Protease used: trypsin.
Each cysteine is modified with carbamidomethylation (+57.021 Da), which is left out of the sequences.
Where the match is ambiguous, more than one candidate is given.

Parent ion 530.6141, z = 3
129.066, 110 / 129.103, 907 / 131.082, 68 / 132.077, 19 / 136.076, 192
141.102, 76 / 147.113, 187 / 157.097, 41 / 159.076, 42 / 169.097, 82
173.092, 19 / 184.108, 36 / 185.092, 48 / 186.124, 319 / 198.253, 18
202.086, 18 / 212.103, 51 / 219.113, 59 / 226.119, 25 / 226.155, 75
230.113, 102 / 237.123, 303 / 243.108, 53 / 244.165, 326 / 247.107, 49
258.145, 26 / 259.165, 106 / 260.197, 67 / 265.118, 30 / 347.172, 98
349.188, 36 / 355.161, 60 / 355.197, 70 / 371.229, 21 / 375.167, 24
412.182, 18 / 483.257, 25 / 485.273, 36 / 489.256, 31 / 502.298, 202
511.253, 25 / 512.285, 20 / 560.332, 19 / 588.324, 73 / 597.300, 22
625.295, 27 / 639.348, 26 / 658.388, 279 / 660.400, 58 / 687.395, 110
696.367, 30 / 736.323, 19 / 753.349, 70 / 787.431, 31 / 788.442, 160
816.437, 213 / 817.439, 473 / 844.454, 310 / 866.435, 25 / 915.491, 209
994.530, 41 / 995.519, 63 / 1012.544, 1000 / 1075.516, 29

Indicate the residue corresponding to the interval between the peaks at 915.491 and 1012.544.
gap=97.053; residue=proline (P); residue mass=97.053

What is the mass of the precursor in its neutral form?
1588.820 Da. Working: subtract the proton mass 1.00728 from the m/z, then multiply by 3.

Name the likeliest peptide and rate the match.
GATYGKPAGEGVNQLK, probability 0.99

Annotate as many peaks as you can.
b2 = 129.066, y1-H2O = 129.103, Imm-Y = 136.076, y1 = 147.113, b3-H2O = 212.103, int. PAG = 226.119, b3 = 230.113, y2 = 260.197, int. YGK = 349.188, int. PAGE = 355.161, y3-NH3 = 371.229, b4-H2O = 375.167, int. PAGEG = 412.182, y4-NH3 = 485.273, y4 = 502.298, int. PAGEGV = 511.253, y6 = 658.388, y7 = 787.431, y8 = 844.454, y9 = 915.491, y10-H2O = 994.530, y10-NH3 = 995.519, y10 = 1012.544

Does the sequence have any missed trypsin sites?
None present.

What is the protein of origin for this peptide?
Ribosomal protein L15 (Q15ET9), residues 78 to 93; number of other genes with the same peptide: 1.

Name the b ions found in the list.
b2 and b3.